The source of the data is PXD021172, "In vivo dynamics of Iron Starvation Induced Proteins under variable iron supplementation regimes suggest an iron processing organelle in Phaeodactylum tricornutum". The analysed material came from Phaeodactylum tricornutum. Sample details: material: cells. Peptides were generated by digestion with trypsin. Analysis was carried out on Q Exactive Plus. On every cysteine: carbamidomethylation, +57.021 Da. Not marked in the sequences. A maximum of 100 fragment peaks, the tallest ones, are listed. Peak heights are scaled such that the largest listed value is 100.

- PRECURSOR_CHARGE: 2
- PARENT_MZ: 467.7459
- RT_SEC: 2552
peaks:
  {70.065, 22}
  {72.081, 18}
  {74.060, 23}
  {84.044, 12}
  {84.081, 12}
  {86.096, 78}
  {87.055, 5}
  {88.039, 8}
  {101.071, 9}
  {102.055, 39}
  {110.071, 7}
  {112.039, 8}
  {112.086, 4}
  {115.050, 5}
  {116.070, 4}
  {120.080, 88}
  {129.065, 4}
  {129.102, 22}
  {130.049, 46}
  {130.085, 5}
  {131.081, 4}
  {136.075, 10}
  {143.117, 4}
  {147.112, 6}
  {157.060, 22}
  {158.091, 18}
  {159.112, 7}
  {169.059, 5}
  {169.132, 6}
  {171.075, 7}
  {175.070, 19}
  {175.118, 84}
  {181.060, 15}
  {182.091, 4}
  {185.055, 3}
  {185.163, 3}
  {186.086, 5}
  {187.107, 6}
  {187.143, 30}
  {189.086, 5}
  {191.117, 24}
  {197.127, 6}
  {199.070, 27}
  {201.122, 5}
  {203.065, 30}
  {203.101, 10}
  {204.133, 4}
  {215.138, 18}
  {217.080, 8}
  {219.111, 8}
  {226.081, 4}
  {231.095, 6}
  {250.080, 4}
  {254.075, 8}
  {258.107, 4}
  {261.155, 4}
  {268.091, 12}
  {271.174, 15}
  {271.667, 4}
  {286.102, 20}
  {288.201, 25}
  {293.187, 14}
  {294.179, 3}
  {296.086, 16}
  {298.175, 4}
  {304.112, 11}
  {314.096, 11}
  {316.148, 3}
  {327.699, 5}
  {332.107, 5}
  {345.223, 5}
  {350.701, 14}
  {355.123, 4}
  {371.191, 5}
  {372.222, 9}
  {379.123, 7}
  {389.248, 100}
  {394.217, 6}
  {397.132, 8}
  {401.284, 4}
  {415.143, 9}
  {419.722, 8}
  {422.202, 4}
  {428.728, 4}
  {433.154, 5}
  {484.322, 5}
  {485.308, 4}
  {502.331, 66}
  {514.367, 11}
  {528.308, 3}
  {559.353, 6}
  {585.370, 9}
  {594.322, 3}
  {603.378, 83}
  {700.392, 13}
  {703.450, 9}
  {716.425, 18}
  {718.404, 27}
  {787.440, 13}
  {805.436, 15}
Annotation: {"Imm-T": 74.060, "Imm-L/I": 86.096, "Imm-D": 88.039, "a1": 102.055, "Imm-R-17": 112.086, "b1": 130.049, "y1-17": 158.091, "int(SD-28)": 175.070, "y1": 175.118, "int(SD-18)": 185.055, "int(TL-28)": 187.143, "a2": 189.086, "int(TL-18)": 197.127, "b2-18": 199.070, "int(SD)": 203.065, "int(TL)": 215.138, "b2": 217.080, "y2-17": 271.174, "y2": 288.201, "y5-18^2+": 293.187, "a3": 304.112, "b3-18": 314.096, "b3": 332.107, "y6-18^2+": 350.701, "y3-17": 372.222, "y3": 389.248, "y7-18^2+": 394.217, "b4-18": 415.143, "b4": 433.154, "y4-18": 484.322, "y4-17": 485.308, "y4": 502.331, "y5-18": 585.370, "y5": 603.378, "y6-18": 700.392, "y6": 718.404, "y7": 805.436}
Proposed peptide: [Acetyl]-SSDTLTLR
Certainty: 0.99
Modifications: acetylation on the N-terminus
Formula: C38H67N11O16
Calculated mass: 933.4767 Da
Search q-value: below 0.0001
Protein: Guanine nucleotide-binding protein subunit beta-like protein (PTTT1_LOCUS40887, A0A8J9XAI7)
Organism: Phaeodactylum tricornutum
Order not shown by the fragments: none